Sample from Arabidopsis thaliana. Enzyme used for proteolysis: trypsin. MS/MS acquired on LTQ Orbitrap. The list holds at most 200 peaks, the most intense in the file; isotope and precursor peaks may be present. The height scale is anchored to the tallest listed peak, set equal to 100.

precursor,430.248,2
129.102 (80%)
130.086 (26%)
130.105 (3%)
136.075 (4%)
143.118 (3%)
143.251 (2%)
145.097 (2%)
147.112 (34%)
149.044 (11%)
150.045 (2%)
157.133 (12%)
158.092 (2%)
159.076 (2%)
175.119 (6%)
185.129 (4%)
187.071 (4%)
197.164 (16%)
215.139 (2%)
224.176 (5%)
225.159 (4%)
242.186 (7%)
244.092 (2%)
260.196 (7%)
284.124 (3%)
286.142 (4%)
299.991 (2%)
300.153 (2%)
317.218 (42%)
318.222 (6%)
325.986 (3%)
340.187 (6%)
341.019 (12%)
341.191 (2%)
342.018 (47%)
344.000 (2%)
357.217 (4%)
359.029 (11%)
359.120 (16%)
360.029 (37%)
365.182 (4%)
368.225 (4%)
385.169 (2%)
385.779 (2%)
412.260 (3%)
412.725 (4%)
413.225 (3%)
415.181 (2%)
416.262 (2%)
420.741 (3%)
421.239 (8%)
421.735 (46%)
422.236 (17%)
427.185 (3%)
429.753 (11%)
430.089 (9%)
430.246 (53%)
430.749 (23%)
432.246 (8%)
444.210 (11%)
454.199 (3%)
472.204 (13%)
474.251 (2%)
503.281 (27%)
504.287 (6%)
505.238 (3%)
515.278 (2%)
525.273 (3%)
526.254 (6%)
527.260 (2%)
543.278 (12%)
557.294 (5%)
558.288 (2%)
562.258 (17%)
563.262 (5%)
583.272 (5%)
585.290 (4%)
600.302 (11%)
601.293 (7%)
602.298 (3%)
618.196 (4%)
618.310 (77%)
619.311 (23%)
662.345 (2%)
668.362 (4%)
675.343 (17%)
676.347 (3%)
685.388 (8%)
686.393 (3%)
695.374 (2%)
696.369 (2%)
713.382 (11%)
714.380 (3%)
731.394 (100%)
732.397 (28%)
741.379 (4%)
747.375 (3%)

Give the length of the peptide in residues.
Length: 7 residues.

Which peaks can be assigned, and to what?
147.112 -> y1 +K; 260.196 -> y2 +L; 503.281 -> y4 +NE; 618.310 -> y5 +D; 731.394 -> y6 +L; 242.186 -> b2 +KL; 357.217 -> b3 +D; 600.302 -> b5 +NE; 713.382 -> b6 +L; 129.102 -> y1-H2O; 130.086 -> y1-NH3; 224.176 -> b2-H2O; 225.159 -> b2-NH3; 340.187 -> b3-NH3; 583.272 -> b5-NH3; 695.374 -> b6-H2O; 685.388 -> a6; 421.239 -> precursor-H2O^2+; 421.735 -> precursor-NH3^2+; 430.246 -> precursor^2+; 244.092 -> int NE; 359.120 -> int DNE; 472.204 -> int LDNE; 130.105 -> y1-H2O 13C; 341.191 -> b3-NH3 13C; 422.236 -> precursor-NH3^2+ 13C; 430.749 -> precursor^2+ 13C; 504.287 -> y4 13C; 619.311 -> y5 13C; 686.393 -> a6 13C; 714.380 -> b6 13C; 732.397 -> y6 13C

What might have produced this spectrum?
KLDNELK, 99%

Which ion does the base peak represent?
m/z 731.394 = y6; the last 6 residues (LDNELK), charge 1+.

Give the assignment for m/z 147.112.
Ion: y1. m/z: 147.112. Corresponds to the last residue (K), charge 1+.